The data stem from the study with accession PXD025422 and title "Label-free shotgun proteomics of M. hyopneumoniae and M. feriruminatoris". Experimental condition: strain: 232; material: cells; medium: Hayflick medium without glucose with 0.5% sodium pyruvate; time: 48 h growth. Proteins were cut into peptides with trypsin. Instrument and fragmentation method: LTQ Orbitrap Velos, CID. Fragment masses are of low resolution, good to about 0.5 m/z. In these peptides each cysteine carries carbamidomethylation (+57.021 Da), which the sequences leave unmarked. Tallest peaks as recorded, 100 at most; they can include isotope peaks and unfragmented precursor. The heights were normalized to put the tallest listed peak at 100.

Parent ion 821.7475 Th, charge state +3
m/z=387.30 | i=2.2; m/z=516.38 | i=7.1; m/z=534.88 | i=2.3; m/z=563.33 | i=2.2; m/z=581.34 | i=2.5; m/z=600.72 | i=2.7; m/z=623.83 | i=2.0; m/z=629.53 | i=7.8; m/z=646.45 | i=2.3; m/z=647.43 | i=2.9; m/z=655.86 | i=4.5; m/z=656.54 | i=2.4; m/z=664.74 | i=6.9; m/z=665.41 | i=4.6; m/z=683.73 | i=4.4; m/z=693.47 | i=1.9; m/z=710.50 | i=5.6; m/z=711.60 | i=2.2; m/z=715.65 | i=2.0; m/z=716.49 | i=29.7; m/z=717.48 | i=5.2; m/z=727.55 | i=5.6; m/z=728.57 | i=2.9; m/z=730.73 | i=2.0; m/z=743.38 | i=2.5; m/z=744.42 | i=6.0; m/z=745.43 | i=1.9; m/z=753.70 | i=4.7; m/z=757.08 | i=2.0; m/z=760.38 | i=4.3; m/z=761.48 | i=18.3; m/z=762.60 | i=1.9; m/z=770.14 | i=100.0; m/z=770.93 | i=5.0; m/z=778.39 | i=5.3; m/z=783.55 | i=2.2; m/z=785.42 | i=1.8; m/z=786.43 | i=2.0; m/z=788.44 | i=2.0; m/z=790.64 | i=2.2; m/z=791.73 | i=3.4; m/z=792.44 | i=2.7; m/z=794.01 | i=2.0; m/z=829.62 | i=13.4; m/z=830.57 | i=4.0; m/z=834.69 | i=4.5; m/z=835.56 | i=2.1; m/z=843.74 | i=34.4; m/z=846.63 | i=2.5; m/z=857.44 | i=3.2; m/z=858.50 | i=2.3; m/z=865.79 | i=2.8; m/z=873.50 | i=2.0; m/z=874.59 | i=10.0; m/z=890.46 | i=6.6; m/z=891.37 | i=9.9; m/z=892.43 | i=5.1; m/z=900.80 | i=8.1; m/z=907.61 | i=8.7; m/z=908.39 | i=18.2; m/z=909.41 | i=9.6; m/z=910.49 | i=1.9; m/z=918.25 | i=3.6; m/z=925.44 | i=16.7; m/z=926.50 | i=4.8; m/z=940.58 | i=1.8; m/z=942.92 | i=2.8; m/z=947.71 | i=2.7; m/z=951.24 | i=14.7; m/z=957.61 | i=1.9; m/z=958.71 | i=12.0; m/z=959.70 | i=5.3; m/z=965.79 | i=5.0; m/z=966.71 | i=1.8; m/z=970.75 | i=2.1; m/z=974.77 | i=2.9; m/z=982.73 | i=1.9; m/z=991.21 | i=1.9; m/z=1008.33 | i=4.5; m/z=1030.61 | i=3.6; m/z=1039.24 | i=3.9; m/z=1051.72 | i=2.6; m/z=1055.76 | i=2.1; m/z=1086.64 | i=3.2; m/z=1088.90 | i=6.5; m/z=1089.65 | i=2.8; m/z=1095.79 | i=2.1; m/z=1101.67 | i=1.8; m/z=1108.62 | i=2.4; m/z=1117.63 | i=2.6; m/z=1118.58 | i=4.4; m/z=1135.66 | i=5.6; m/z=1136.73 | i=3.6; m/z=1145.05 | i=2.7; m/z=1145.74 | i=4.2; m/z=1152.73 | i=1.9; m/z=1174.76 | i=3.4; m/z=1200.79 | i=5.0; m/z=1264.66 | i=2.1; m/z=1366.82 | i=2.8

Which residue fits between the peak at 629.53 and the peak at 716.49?
Gap of 86.96 observed, consistent with residue mass 87.03 for serine (S).

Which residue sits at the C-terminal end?
R, that is, arginine.

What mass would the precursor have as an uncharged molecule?
First m/z − 1.00728, then × 3: 2462.221 Da.

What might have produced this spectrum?
GNNYNTNFPIQNQEISLEVLR
Reliability: high, 99%

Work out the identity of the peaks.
{"770.14": "y13^2", "843.74": "y14^2", "716.49": "y6", "908.39": "b8-17", "925.44": "b8", "951.24": "y16^2", "829.62": "y7", "958.71": "y8", "874.59": "b15^2", "909.41": "b8-17 M+1", "907.61": "b8-18", "900.80": "y15^2", "629.53": "y5", "516.38": "y4", "1135.66": "b10", "778.39": "b7", "959.70": "y8 M+1", "717.48": "y6 M+1", "1200.79": "y10", "926.50": "b8 M+1", "760.38": "b7-18", "830.57": "y7 M+1", "1136.73": "b10 M+1", "1086.64": "y9", "1117.63": "b10-18", "387.30": "y3", "563.33": "b5"}

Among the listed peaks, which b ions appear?
b5, b7, b8, b10 and b15.